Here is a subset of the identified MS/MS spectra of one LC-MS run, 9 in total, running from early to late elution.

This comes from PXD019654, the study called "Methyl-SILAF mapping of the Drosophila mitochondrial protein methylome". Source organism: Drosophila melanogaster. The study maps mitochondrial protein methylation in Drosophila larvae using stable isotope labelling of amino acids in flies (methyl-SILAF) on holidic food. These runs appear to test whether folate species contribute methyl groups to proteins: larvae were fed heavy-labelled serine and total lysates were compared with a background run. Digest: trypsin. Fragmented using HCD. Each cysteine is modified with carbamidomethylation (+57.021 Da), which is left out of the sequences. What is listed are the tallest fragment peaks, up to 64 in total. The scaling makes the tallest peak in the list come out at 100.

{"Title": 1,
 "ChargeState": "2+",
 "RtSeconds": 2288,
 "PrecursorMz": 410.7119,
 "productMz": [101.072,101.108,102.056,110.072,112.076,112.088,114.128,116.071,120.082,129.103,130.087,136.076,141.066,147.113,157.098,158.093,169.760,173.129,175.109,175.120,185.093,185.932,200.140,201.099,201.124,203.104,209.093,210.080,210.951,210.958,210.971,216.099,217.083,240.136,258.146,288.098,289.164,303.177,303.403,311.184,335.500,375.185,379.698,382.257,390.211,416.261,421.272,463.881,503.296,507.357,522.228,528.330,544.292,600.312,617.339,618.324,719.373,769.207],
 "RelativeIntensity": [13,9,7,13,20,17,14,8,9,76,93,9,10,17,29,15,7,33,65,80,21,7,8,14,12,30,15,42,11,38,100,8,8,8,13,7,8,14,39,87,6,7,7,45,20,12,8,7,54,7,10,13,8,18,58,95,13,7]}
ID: TTDSIQR
ID confidence: secure, 99%
Alternative assignments: none found
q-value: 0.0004
Peak annotations:
immonium Q	101.072
immonium R-17	112.088
y1-17	158.093
a2	175.109
y1	175.120
b2-18	185.093
b2	203.104
y2	303.177
y3	416.261
y4	503.296
y5-18	600.312
y5	618.324
y6	719.373

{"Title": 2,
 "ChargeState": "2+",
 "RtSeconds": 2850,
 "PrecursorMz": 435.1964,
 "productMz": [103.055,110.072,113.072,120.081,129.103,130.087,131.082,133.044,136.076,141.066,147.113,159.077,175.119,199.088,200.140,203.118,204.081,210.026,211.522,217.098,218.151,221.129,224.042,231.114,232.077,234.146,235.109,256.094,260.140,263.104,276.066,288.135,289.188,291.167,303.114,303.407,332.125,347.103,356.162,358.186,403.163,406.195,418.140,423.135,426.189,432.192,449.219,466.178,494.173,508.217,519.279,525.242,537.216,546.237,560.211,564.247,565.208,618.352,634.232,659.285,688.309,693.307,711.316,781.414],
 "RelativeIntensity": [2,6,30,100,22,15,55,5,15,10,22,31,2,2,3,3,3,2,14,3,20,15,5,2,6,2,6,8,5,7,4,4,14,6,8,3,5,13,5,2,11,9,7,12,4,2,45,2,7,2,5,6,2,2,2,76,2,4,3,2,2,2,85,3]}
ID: GTFDCAAK
ID confidence: secure, 99%
Alternative assignments: none found
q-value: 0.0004
Peak annotations:
immonium F	120.081
y1-18	129.103
y1-17	130.087
a2	131.082
immonium C(cam)	133.044
b2-18	141.066
y1	147.113
b2	159.077
y2-18	200.140
internal CA-28	204.081
y2	218.151
internal CA	232.077
internal FD-28	235.109
internal FD	263.104
internal DC	276.066
b3-18	288.135
y3	289.188
internal CAA	303.114
internal DCA	347.103
y6^2+	356.162
b4-18	403.163
internal DCAA	418.140
internal FDC	423.135
precursor-18^2+	426.189
y4-17	432.192
y4	449.219
internal FDCA	494.173
y5-18	546.237
y5	564.247
b6-18	634.232
y6-18	693.307
y6	711.316

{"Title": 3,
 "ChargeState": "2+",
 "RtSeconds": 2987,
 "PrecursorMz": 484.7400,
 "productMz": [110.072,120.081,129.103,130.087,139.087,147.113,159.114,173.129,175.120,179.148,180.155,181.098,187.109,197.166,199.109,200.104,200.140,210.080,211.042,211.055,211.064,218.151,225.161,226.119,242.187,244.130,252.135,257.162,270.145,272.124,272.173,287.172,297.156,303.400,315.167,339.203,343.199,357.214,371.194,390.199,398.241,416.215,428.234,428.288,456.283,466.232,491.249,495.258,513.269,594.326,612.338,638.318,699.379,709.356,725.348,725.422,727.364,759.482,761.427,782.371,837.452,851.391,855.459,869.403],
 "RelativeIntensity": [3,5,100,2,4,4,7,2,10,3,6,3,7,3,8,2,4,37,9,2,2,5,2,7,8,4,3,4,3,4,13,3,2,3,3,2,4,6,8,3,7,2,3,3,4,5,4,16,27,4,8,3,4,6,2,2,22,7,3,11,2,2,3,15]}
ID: VSGSFTGDAK
ID confidence: secure, 99%
Alternative assignments: none found
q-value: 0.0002
Peak annotations:
immonium F	120.081
y1-18	129.103
y1-17	130.087
y1	147.113
a2	159.114
b2	187.109
y2-18	200.140
y2	218.151
b3-18	226.119
b3	244.130
y3-18	315.167
y4	390.199
y5	491.249
y6	638.318
y7	725.348
y8	782.371
y9-18	851.391
y9	869.403

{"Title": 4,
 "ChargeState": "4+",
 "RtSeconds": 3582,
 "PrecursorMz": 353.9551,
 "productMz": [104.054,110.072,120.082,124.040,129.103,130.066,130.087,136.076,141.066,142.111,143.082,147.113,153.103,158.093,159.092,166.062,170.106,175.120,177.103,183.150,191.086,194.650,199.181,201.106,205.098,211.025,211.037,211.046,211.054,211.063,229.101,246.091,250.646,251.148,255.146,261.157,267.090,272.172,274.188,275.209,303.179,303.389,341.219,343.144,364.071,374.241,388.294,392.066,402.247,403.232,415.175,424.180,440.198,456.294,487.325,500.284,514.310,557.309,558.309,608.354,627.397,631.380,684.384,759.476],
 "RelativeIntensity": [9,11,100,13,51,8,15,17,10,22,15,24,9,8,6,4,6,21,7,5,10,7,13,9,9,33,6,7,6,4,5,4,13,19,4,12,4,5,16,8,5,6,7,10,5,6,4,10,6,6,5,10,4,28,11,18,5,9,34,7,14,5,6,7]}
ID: TPMNPIKQDIKK
ID confidence: probable, 90%
Alternative assignments: none found
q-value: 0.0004
Peak annotations:
immonium M	104.054
y1-18	129.103
y1-17	130.087
y1	147.113
y3^2+	194.650
y2	275.209
y3	388.294
y5	631.380
y6	759.476

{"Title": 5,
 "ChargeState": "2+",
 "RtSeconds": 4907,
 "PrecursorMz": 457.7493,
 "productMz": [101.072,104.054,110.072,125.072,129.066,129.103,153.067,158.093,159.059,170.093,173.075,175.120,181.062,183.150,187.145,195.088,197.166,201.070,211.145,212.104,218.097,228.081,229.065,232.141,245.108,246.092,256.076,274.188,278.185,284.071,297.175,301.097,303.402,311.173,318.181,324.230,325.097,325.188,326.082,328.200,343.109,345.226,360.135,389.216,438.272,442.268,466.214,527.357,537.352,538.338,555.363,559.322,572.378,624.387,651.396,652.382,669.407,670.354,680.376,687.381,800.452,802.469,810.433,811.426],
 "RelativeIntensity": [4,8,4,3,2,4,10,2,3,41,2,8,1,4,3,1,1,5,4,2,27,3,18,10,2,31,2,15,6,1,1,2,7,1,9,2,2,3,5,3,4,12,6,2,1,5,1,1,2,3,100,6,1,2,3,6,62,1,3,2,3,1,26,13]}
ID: NMNPLLGR
ID confidence: secure, 99%
Alternative assignments: none found
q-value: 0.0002
Peak annotations:
immonium M	104.054
y1-17	158.093
y1	175.120
internal PL-28	183.150
internal PL	211.145
internal NP	212.104
a2	218.097
b2-18	228.081
b2-17	229.065
y2	232.141
b2	246.092
y5^2+	278.185
internal PLL	324.230
internal NPL	325.188
y3-17	328.200
b3-17	343.109
y3	345.226
b3	360.135
internal NPLL	438.272
y5-17	538.338
y5	555.363
y6-17	652.382
y6	669.407
y7	800.452
Further peaks fit a co-eluting peptide: KAELLQQGIDVR/3 at m/z 457.27, with y2 274.188, y3 389.216, b4 442.268, y5 559.322, y6 687.381

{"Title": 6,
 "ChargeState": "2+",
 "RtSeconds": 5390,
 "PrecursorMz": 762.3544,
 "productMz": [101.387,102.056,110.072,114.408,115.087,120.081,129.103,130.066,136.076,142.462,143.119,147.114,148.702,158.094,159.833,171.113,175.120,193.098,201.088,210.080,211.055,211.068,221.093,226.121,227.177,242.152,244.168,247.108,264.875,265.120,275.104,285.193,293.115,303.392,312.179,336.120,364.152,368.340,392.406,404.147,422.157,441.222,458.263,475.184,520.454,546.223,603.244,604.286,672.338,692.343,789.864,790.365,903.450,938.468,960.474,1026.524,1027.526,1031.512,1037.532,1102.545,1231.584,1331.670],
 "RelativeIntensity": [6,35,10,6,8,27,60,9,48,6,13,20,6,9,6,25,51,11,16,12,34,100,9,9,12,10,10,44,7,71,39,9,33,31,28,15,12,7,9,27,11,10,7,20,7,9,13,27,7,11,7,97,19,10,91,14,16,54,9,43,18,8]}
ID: EYEAAGIWYEHR
ID confidence: secure, 99%
Alternative assignments: none found
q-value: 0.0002
Peak annotations:
a1	102.056
immonium H	110.072
immonium Y	136.076
internal GI-28	143.119
y1-17	158.094
internal GI	171.113
y1	175.120
internal EA	201.088
internal AGI	242.152
a2	265.120
b2-18	275.104
b2	293.115
y2	312.179
internal YEA	364.152
b3-18	404.147
b3	422.157
y3	441.222
b4-18	475.184
b5-18	546.223
b6-18	603.244
y4	604.286
y5	790.365
y6	903.450
y7	960.474
y8	1031.512
y9	1102.545
y10	1231.584

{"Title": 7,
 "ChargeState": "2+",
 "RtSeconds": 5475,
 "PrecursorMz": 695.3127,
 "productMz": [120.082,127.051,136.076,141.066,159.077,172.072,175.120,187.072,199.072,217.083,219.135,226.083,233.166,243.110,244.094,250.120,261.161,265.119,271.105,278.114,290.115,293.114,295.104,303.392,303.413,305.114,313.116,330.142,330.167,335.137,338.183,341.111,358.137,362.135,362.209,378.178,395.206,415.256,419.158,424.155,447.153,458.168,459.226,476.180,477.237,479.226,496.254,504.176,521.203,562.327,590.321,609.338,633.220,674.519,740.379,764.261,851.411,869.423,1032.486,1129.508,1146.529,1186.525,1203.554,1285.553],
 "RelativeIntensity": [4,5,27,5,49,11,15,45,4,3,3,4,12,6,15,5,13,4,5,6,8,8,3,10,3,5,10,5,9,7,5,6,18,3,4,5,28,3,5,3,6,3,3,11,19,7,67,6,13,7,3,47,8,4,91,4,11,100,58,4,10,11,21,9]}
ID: DAGNYEMITGYR
ID confidence: secure, 99%
Alternative assignments: none found
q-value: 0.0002
Peak annotations:
immonium Y	136.076
a2	159.077
internal GN	172.072
y1	175.120
b2	187.072
b3-18	226.083
internal AGN	243.110
b3	244.094
internal NY-28	250.120
internal YE-28	265.119
internal NY	278.114
internal YE	293.114
a4	330.142
internal GNY	335.137
y2	338.183
b4-17	341.111
b4	358.137
y3-17	378.178
y3	395.206
internal YEM	424.155
y4-17	479.226
y4	496.254
b5-17	504.176
b5	521.203
y5	609.338
b6-17	633.220
y6	740.379
b7-17	764.261
y7-18	851.411
y7	869.423
y8	1032.486
y9-17	1129.508
y9	1146.529
y10-17	1186.525
y10	1203.554

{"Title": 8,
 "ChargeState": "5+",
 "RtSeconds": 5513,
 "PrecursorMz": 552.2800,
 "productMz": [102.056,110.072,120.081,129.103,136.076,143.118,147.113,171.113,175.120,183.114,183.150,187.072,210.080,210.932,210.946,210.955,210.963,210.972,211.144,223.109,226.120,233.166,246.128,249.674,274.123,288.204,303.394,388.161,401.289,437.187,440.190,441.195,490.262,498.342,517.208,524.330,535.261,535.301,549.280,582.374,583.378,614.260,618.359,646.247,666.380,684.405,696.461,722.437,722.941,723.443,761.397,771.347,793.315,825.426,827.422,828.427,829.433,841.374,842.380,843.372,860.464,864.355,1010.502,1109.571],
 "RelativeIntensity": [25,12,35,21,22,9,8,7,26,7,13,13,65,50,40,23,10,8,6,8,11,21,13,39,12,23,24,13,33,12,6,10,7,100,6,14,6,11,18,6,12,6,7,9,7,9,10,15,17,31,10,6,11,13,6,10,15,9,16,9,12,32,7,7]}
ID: SYHEEFAPPKKPMTDDVTGEPLIR
ID confidence: probable, 90%
Alternative assignments: none found
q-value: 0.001
Peak annotations:
immonium E	102.056
immonium H	110.072
immonium F	120.081
immonium Y	136.076
y1	175.120
a2	223.109
y4^2+	249.674
y2	288.204
b3	388.161
y3	401.289
y4	498.342
b4	517.208
y10-17^2+	549.280
b5	646.247
y6	684.405
b6	793.315
b7	864.355

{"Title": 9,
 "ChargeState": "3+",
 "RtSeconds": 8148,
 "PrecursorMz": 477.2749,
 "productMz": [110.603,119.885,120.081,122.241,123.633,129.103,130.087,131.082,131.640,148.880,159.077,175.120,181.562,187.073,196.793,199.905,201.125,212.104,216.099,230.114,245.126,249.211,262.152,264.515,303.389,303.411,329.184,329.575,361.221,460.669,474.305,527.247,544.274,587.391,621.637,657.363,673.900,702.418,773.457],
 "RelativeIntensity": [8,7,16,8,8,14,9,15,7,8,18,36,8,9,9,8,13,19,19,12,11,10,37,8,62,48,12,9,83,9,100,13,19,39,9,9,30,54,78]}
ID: ASAVNTLADLLVSR
ID confidence: secure, 99%
Alternative assignments: none found
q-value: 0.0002
Peak annotations:
a2	131.082
b2	159.077
y1	175.120
internal AD	187.073
b3-18	212.104
internal NT	216.099
b3	230.114
y2-17	245.126
y2	262.152
b4	329.184
y3	361.221
y4	474.305
b6-17	527.247
b6	544.274
y5	587.391
b7	657.363
y6	702.418
y7	773.457